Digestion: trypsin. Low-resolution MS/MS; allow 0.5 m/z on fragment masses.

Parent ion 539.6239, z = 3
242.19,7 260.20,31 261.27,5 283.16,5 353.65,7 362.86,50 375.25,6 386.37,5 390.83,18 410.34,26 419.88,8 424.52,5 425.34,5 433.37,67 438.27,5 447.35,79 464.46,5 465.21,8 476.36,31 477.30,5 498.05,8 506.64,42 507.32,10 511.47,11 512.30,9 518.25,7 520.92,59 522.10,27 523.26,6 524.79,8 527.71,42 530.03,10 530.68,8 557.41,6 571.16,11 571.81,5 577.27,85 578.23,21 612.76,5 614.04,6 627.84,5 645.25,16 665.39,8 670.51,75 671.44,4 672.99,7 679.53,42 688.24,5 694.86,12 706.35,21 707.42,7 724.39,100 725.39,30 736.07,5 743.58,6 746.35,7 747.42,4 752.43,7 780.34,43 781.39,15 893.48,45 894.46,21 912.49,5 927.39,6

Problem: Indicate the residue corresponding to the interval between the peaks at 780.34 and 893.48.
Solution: With a residue mass of 113.08, leucine or isoleucine (L/I) matches the gap of 113.14.

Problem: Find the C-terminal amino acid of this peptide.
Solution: K, that is, lysine.

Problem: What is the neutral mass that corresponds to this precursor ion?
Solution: Take the m/z, subtract 1.00728, multiply what remains by 3, and you get 1615.850 Da.

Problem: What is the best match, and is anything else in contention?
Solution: IKEFFDIFTTDIK (confidence 99%)

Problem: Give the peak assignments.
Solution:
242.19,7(?) 260.20,31(y2) 261.27,5(?) 283.16,5(?) 353.65,7(?) 362.86,50(y6 2+) 375.25,6(y3) 386.37,5(?) 390.83,18(b6 2+) 410.34,26(y7-H2O 2+) 419.88,8(?) 424.52,5(?) 425.34,5(?) 433.37,67(?) 438.27,5(?) 447.35,79(b7 2+) 464.46,5(?) 465.21,8(?) 476.36,31(y4) 477.30,5(y4 13C) 498.05,8(?) 506.64,42(?) 507.32,10(?) 511.47,11(?) 512.30,9(?) 518.25,7(b4) 520.92,59(b8 2+) 522.10,27(?) 523.26,6(?) 524.79,8(?) 527.71,42(?) 530.03,10(?) 530.68,8(?) 557.41,6(?) 571.16,11(b9 2+) 571.81,5(?) 577.27,85(y5) 578.23,21(y5 13C) 612.76,5(?) 614.04,6(?) 627.84,5(?) 645.25,16(?) 665.39,8(b5) 670.51,75(b11-H2O 2+) 671.44,4(?) 672.99,7(?) 679.53,42(b11 2+) 688.24,5(?) 694.86,12(?) 706.35,21(y6-H2O) 707.42,7(y6-H2O 13C) 724.39,100(y6) 725.39,30(y6 13C) 736.07,5(b12 2+) 743.58,6(?) 746.35,7(?) 747.42,4(?) 752.43,7(?) 780.34,43(b6) 781.39,15(b6 13C) 893.48,45(b7) 894.46,21(b7 13C) 912.49,5(?) 927.39,6(?)

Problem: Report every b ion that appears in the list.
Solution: b4, b5, b6, b7, b8, b9, b11 and b12.

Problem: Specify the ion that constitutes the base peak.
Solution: The ion at m/z 724.39 is y6, corresponding to the last 6 residues (FTTDIK), charge 1+.

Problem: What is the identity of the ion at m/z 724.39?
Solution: The ion y6 gives the peak at m/z 724.39; it corresponds to the last 6 residues (FTTDIK), charge 1+.

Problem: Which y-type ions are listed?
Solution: y2, y3, y4, y5 and y6.